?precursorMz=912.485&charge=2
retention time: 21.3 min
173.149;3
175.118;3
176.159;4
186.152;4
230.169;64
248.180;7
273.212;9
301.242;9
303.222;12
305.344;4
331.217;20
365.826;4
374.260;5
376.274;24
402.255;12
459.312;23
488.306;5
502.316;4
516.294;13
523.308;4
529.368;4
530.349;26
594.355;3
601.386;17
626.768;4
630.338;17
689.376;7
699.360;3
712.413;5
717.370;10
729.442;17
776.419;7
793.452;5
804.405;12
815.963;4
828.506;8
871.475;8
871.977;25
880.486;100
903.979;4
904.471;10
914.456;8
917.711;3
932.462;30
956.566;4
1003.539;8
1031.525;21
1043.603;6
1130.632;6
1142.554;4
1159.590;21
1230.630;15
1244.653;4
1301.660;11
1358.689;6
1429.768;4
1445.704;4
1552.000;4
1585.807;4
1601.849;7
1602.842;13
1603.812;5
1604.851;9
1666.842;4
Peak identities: y(1) at 376.27, y(2) at 523.31, y(3) at 594.36, y(5) at 793.45, b(1) at 331.22, b(2) at 402.26, b(3) at 516.29, b(4) at 630.34, b(5) at 717.37, b(6) at 804.41, b(7) at 932.46, b(8) at 1031.53, b(9) at 1159.59, b(10) at 1230.63, b(11) at 1301.66, y(2)-CH4SO at 459.31, y(3)-CH4SO at 530.35, y(4)-CH4SO at 601.39, y(5)-CH4SO at 729.44, y(5)-NH3 at 776.42, y(6)-CH4SO at 828.51, y(7)-CH4SO at 956.57, y(7)-NH3 at 1003.54, y(8)-CH4SO at 1043.60, y(9)-CH4SO at 1130.63, b(5)-H2O at 699.36, b(7)-H2O at 914.46, b(9)-NH3 at 1142.55, a(1) at 303.22, a(2) at 374.26, a(3) at 488.31, a(5) at 689.38, a(7) at 904.47, parent-CH4SO++ at 880.49, parent-NH3++ at 903.98, whole tag at 230.17
Best match: (+229.16)-TANNSSQVQAAM(+15.99)K(+229.16) 99%
PTMs: a TMT 6/10/11-plex tag on the N-terminus, oxidation on M12 and a TMT 6/10/11-plex tag on K13; Molecular formula: C69[13C]8H132N20[15N]2O26S; Theoretical neutral mass: 1822.9613 Da; Cleavages seen: 12 of 12; Observed mass: 1822.955 Da; Peptide ends: one end was not made by the enzyme; Order not fixed by the main ion series: none

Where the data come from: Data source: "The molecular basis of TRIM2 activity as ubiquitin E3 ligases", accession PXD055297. Organisms in this study: Homo sapiens and Mus musculus. Recorded for this sample: method: TMT isobaric labelling, high pH reversed-phase fractionation, nanoLC-MS/MS DDA; fraction: fraction 11. Proteins were proteolysed with trypsin. The data were collected using HCD fragmentation.